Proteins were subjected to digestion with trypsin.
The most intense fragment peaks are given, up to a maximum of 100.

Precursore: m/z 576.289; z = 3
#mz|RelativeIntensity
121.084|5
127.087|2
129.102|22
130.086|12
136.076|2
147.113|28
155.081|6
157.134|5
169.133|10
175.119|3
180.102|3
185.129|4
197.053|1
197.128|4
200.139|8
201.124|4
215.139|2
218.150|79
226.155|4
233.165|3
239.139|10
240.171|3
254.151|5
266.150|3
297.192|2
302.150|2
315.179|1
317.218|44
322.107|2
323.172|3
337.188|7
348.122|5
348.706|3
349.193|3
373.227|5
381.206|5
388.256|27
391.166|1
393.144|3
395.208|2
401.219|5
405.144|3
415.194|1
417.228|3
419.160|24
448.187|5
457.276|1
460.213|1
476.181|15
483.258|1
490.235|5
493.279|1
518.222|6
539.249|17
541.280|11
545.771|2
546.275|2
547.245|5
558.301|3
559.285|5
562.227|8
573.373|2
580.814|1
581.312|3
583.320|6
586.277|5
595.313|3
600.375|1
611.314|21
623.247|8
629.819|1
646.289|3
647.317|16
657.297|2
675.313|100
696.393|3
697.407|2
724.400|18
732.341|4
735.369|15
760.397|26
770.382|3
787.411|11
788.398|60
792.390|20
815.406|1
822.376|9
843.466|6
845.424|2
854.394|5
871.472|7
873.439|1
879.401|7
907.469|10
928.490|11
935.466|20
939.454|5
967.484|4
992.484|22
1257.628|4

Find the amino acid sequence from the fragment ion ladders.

For the precursor at m/z 576.289 in charge state 3+, the neutral mass is 1725.845 Da.

y-ion ladder, read starting at the C-terminus, from H2O plus a proton (19.018):
y1 147.113: +128.095 = K
y2 218.150: +71.037 = A
y3 317.218: +99.068 = V
y4 388.256: +71.038 = A
y5 539.249: +150.993 = C(+47.98)
y7 735.369: +196.120 = a gap, perhaps P + V
y8 792.390: +57.021 = G
y9 939.454: +147.064 = F
Going from the last y ion to the whole peptide (MH+): 787.40 = an unread stretch

Beginning at a proton (1.007), read the b ions from the N-terminus:
b ion 417.228: +416.221 = an unread stretch
b ion 546.275: +129.047 = E
b ion 675.313: +129.038 = E
b ion 788.398: +113.085 = L/I
b ion 935.466: +147.068 = F
b ion 992.484: +57.018 = G

These steps get as far as [416.221 Da]EELFG[196.120 Da]C[Trioxidation]AVAK, leaving the gaps open. L stands for leucine or isoleucine, which have the same mass.

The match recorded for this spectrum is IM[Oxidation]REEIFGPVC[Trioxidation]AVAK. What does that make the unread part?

Gap 416.221 -> IM[Oxidation]R (416.221)
Gap 196.120 -> PV (196.121)
Whole peptide: calculated 1725.843 Da, measured 1725.845.

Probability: 90%
Peak annotations:
ion	m/z
b5	675.313
y2	218.150
b6	788.398
y3	317.218
y1	147.113
y4	388.256
a6	760.397
internal PVC[Trioxidation]A	419.160
b8	992.484
y1-H2O	129.102
b5-CH4SO	611.314
b7	935.466
y8	792.390
b6-CH4SO	724.400
y5	539.249
a5	647.317
y7	735.369
y1-NH3	130.086
b8-CH4SO	928.490
a7	907.469
y2-H2O	200.139
internal M[Oxidation]REE	562.227
b7-CH4SO	871.472
internal GP	155.081
internal PVC[Trioxidation]	348.122
y9	939.454
internal GPV	254.151
internal FGPV	401.219
y2-NH3	201.124
b2-CH4SO	197.128
internal C[Trioxidation]AVA	393.144
b6-H2O	770.382
internal GPVC[Trioxidation]	405.144
b3	417.228
b4	546.275
internal GP-CO	127.087
internal VC[Trioxidation]A	322.107
internal FGP	302.150
b5-H2O	657.297
internal REE	415.194